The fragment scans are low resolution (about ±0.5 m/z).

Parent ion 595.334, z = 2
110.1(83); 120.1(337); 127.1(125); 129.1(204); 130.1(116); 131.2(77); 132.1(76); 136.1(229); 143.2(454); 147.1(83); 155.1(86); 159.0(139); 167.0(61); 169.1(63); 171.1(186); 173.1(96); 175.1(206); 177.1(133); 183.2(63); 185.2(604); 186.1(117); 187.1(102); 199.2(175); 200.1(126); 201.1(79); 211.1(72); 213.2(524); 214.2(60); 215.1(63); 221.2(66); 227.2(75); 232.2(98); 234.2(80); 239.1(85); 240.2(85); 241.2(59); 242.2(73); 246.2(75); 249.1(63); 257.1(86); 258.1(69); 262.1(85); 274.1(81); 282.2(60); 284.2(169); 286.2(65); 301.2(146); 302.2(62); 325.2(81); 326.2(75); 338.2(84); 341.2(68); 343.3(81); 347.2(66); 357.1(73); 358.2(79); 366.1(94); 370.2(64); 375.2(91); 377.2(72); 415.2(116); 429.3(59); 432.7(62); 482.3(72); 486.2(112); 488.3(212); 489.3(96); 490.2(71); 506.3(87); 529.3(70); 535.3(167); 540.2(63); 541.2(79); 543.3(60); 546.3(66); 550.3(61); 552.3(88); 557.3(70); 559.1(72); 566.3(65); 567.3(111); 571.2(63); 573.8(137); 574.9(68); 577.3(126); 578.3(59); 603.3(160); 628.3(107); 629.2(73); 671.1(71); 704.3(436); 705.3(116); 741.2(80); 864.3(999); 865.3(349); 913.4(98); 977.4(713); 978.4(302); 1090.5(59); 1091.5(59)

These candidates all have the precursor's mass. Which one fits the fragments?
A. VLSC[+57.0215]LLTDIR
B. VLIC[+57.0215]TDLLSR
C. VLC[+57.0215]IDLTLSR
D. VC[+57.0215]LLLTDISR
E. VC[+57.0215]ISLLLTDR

Best fit: B
In terms of matched b and y ions, the counts are 8 for A, 16 for B, 10 for C, 8 for D and 5 for E.

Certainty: 99%
Peak identities:
175.1: y1
185.2: a2
213.2: b2
262.1: y2
326.2: b3
357.1: y3-H2O
358.2: y3-NH3
375.2: y3
432.7: y7++
486.2: b4
488.3: y4
603.3: y5
704.3: y6
705.3: y6 isotope
864.3: y7
865.3: y7 isotope
977.4: y8
978.4: y8 isotope
1090.5: y9